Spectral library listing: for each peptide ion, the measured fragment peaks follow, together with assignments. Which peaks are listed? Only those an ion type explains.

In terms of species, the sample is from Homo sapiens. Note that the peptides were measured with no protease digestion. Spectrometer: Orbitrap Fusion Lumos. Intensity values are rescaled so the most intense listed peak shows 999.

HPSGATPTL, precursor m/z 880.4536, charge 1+
• 110.071 : 100 H immonium
• 171.112 : 43 int(TP-CO)
• 181.096 : 20 int(TP-H2O)
• 185.092 : 41 int(PS)
• 199.107 : 100 int(TP)
• 233.149 : 53 y2
• 235.118 : 999 b2
• 242.113 : 53 int(PSG)
• 313.150 : 82 int(PSGA)
• 317.145 : 30 int(SGAT)
• 322.151 : 42 b3
• 330.202 : 538 y3
• 414.197 : 191 int(PSGAT)
• 422.214 : 52 a5
• 431.248 : 149 y4
• 432.199 : 90 b5-H2O
• 450.210 : 98 b5
• 523.262 : 59 a6
• 533.245 : 212 b6-H2O
• 551.256 : 185 b6
• 628.333 : 78 y7-H2O
• 646.341 : 60 y7
• 725.384 : 79 y8-H2O
• 731.351 : 57 b8-H2O
• 743.392 : 272 y8
• 749.362 : 73 b8
• 862.440 : 871 prec-H2O
Chance of being right: 0.99

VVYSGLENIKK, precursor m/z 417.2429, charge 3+
• 129.102 : 121 y1-H2O
• 130.086 : 33 y1-NH3
• 136.076 : 613 Y immonium
• 143.118 : 30 int(GL-CO)
• 145.061 : 11 int(SG)
• 147.113 : 54 y1
• 171.113 : 15 int(GL)
• 171.149 : 469 a2
• 199.144 : 127 b2
• 223.108 : 179 int(YS-CO)
• 233.091 : 22 int(YS-H2O)
• 235.144 : 107 int(VY-CO)
• 242.186 : 14 int(IK)
• 244.092 : 18 int(EN)
• 251.102 : 82 int(YS)
• 257.197 : 17 y2-H2O
• 258.145 : 11 int(SGL)
• 263.138 : 30 int(VY)
• 275.207 : 96 y2
• 290.113 : 55 int(YSG-H2O)
• 308.124 : 20 int(YSG)
• 357.176 : 25 int(LEN)
• 387.187 : 14 int(SGLE)
• 388.292 : 22 y3
• 414.198 : 30 int(GLEN)
• 435.755 : 15 y8-H2O²⁺
• 485.308 : 13 y4-NH3
• 502.334 : 87 y4
• 613.365 : 25 y5-H2O
• 631.376 : 188 y5
• 744.462 : 99 y6
• 783.470 : 14 y7-H2O
• 801.482 : 575 y7
• 870.503 : 21 y8-H2O
• 871.491 : 25 y8-NH3
• 888.514 : 999 y8
• 1033.570 : 70 y9-H2O
• 1051.576 : 251 y9
Chance of being right: 0.99

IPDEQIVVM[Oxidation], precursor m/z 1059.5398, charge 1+
• 166.053 : 66 y1
• 183.148 : 26 a2
• 211.143 : 27 b2
• 265.120 : 100 y2
• 326.170 : 50 b3
• 342.128 : 274 int(PDE)
• 371.191 : 72 int(EQI)
• 373.135 : 97 int(DEQ)
• 455.212 : 101 b4
• 470.187 : 744 int(PDEQ)
• 555.276 : 263 a5
• 565.259 : 91 b5-H2O
• 566.243 : 95 b5-NH3
• 583.271 : 999 b5
• 668.360 : 387 a6
• 682.339 : 296 int(PDEQIV)
• 696.355 : 335 b6
• 767.427 : 97 a7
• 795.422 : 189 b7
• 894.492 : 91 b8
Chance of being right: 0.99